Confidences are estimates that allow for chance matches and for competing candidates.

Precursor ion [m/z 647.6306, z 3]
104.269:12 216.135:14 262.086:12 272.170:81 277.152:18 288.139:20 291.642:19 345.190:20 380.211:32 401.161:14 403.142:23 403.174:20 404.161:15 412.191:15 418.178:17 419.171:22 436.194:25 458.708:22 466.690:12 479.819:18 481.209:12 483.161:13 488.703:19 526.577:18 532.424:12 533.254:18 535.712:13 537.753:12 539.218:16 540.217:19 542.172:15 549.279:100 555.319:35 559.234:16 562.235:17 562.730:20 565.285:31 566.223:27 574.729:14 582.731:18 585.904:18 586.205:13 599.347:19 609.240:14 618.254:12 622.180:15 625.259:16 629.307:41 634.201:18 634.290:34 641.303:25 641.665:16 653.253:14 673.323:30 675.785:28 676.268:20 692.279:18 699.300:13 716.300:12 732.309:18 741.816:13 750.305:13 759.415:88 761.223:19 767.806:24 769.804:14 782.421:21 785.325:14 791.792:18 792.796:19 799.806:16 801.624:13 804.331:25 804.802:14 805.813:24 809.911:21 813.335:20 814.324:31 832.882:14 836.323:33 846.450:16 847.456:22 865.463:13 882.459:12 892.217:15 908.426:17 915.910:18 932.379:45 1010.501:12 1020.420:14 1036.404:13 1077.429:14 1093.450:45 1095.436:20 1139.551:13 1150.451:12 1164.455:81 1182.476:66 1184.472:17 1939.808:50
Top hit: SKEPNC(cam)SEYSLPIC(cam)TR, high
PTMs: carbamidomethylation on C6 and carbamidomethylation on C14; Molecular formula: C80H129N23O29S2; Matched intensity: 29%; From protein: Serine peptidase inhibitor, Kazal type 2, tandem duplicate 1 (LOC122147391, A0A8C1KL89); Measured neutral mass: 1939.870 Da; Order not shown by the fragments: S1-K2, E3-C6, S7-E8, L11-P12, C14-R16
Peaks accounted for: y4 (549.279), y6 (759.415), b10-H2O (1164.455), b10 (1182.476), b8 (932.379), y5-NH3 (629.307), y6^2+ (380.211), y3 (436.194), y3-NH3 (419.171), b9 (1095.436), b10-H2O^2+ (582.731), b9-H2O^2+ (539.218), y7 (846.450), b2 (216.135), b9-H2O (1077.429), b7-H2O (785.325), y12-NH3^2+ (741.816), b8^2+ (466.690), b6 (716.300)

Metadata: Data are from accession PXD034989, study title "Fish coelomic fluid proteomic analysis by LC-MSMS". The proteins had been digested by trypsin. Mass spectrometer: timsTOF Pro.